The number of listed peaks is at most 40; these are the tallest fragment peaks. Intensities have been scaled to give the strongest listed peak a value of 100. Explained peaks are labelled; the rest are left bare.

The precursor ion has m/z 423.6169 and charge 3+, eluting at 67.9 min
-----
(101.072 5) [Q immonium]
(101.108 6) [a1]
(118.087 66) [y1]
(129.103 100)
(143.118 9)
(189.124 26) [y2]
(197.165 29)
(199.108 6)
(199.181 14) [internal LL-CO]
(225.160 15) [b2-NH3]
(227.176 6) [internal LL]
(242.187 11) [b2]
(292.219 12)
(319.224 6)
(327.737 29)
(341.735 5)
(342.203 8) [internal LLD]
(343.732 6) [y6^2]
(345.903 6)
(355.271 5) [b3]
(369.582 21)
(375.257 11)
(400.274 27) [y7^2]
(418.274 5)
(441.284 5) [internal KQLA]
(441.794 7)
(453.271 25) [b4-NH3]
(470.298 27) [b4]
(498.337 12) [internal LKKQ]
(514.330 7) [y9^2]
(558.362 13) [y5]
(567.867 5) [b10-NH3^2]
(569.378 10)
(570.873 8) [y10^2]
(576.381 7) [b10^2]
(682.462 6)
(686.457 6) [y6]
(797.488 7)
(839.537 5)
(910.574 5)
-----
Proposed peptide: KLLDLKKQLAV
Estimated probability: 99%
Not ruled out: none
Bond coverage: 8 of 10; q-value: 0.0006; Order not fixed by the main ion series: K7-L9

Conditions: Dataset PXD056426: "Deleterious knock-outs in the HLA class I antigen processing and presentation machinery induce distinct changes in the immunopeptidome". Organism(s): Homo sapiens. The study examines how knocking out single genes of the HLA class I antigen processing and presentation machinery (B2M, TAP1, TAP2, TAPBP, IRF2, PDIA3, ERAP1, GANAB, SPPL3, CANX, CALR) in isogenic HAP1 cells changes the presented immunopeptidome compared with wild type cells. Three biological replicates per clone were immunoprecipitated for HLA-I peptides and measured by DDA and DIA, alongside shotgun proteomics. Experimental condition: strain: HAP1; material: cultured cells; extract: HLA class I immunopeptides (W6/32 immunoprecipitation). The peptides were measured without protease digestion. Setup: Q Exactive HF, HCD.